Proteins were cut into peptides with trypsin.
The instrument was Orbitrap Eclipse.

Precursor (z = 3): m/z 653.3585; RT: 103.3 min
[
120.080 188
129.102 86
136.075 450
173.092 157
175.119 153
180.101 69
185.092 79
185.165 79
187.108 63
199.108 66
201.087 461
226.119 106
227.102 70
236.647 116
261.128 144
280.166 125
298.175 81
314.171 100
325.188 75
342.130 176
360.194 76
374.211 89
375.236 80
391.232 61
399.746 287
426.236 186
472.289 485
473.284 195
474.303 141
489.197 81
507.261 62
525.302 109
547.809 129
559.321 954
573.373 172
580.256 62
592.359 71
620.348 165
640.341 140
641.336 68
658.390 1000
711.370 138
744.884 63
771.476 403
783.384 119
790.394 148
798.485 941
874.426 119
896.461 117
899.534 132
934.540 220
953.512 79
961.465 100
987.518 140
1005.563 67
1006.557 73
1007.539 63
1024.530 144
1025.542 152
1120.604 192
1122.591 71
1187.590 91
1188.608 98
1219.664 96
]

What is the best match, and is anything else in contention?
* AELPSLQVDAYLVSPLSR (confident)

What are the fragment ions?
* 136.075 = imm. Y
* 173.092 = a2
* 175.119 = y1
* 185.092 = internal PS
* 187.108 = internal VS
* 201.087 = b2
* 236.647 = y4²⁺
* 280.166 = y5²⁺
* 298.175 = internal LPS
* 314.171 = b3
* 375.236 = y3
* 426.236 = internal PSLQ
* 472.289 = y4
* 525.302 = internal PSLQV
* 559.321 = y5
* 658.390 = y6
* 771.476 = y7
* 934.540 = y8
* 1005.563 = y9
* 1024.530 = b10
* 1025.542 = b10 13C
* 1120.604 = y10
* 1187.590 = b11
* 1219.664 = y11

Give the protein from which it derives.
Phosphoglycerate mutase family protein (TGME49_276210, S8GJA5), residues 520 to 537.

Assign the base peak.
Peak m/z 658.390 -> y6: the last 6 residues (VSPLSR), charge 1+.

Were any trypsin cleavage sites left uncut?
Zero.

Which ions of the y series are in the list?
y1, y3, y4, y5, y6, y7, y8, y9, y10 and y11.